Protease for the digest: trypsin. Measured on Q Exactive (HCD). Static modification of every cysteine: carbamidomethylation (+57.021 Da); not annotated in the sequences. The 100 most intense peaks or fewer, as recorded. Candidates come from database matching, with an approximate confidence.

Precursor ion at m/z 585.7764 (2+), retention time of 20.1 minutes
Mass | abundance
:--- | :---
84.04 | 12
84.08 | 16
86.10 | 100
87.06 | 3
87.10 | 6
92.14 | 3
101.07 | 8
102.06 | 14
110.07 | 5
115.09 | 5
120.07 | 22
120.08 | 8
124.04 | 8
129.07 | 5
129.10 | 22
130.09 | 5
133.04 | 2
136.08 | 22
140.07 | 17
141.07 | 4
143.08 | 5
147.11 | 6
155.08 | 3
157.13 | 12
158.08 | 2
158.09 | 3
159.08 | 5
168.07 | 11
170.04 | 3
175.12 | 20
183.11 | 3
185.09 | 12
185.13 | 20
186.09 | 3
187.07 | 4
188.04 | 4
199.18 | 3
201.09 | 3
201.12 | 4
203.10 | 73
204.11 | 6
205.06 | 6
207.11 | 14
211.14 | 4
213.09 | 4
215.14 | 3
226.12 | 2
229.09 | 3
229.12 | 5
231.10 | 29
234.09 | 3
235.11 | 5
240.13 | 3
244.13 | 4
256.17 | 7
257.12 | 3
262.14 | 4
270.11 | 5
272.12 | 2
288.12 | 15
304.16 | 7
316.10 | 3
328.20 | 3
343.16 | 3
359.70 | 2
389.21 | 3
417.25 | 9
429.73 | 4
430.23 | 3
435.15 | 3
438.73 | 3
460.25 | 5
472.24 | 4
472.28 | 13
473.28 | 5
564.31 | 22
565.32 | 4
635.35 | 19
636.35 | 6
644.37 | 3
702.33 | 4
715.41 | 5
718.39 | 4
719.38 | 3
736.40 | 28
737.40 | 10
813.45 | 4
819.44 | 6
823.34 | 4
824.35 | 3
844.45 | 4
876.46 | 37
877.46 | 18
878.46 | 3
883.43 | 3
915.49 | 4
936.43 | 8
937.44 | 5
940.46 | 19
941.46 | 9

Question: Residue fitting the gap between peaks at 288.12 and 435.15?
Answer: Gap 147.03: methionine (M) with oxidation, residue mass 147.04.

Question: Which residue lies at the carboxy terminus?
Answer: Residue: arginine (R).

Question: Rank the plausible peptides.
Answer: TEGM(ox)TAFLER
Estimated confidence: confident, 99%

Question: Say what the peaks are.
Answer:
86.10,imm(L/I)
203.10,a2
876.46,y8-CH4SO
231.10,b2
736.40,y6
564.31,y4
175.12,y1
635.35,y5
940.46,y8
877.46,y8-CH4SO isotope
288.12,b3
102.06,imm(E)
84.04,imm(E-H2O)
737.40,y6 isotope
941.46,y8 isotope
417.25,y3
120.08,imm(F)
304.16,y2
205.06,GM(ox) internal
87.10,imm(L/I) isotope
819.44,y7-CH4SO
636.35,y5 isotope
204.11,a2 isotope
270.11,b3-H2O
159.08,EG-CO internal
187.07,EG internal
565.32,y4 isotope
718.39,y6-H2O
213.09,b2-H2O
878.46,y8-CH4SO 2nd isotope
158.09,y1-NH3
883.43,y7
435.15,b4
359.70,y6-H2O²⁺

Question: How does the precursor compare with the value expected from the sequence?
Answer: Theoretical m/z = 585.7766, thus error = -0.4 ppm.

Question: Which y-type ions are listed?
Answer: y1, y2, y3, y4, y5, y6, y7 and y8.

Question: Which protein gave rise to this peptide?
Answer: short-chain-enoyl-CoA hydratase (crt, C7G753), residues 250 to 259.